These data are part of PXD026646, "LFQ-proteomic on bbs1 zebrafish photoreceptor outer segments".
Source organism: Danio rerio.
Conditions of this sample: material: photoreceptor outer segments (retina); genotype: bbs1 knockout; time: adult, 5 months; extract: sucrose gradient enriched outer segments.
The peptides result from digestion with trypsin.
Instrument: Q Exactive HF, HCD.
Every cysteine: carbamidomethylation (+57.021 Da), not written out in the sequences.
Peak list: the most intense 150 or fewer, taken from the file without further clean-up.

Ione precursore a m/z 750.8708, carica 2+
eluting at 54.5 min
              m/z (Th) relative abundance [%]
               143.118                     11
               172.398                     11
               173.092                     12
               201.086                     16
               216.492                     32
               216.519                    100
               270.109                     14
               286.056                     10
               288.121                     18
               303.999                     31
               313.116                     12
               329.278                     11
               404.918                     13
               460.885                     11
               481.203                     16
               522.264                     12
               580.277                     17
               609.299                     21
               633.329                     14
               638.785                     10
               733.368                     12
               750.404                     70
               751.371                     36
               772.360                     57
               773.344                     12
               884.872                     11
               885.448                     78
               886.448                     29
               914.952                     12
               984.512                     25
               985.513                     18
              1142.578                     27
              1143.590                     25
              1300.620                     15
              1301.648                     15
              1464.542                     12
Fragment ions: y4 522.264; y5 +S 609.299; y6 +Y 772.360; y7 +I 885.448; y8 +V 984.512; y10 +GT 1142.578; b2 +EA 201.086; b3 +S 288.121; b3-H2O 270.109; a2 173.092; y7 iso1 886.448; y8 iso1 985.513; y10 iso1 1143.590
ID: EASAGTVIYSYSPR
Confidence: 99%
Next best: none found
PTMs: none
Molecular formula: C66H101N17O23
Calculated monoisotopic mass: 1499.7256 Da
Mass error: +0.9 ppm
Bond coverage: 8 of 13
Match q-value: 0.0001
Organism: Danio rerio
Neutral mass: 1499.727 Da
Residues whose order the peaks leave open: E1-A2, G5-T6, Y11-R14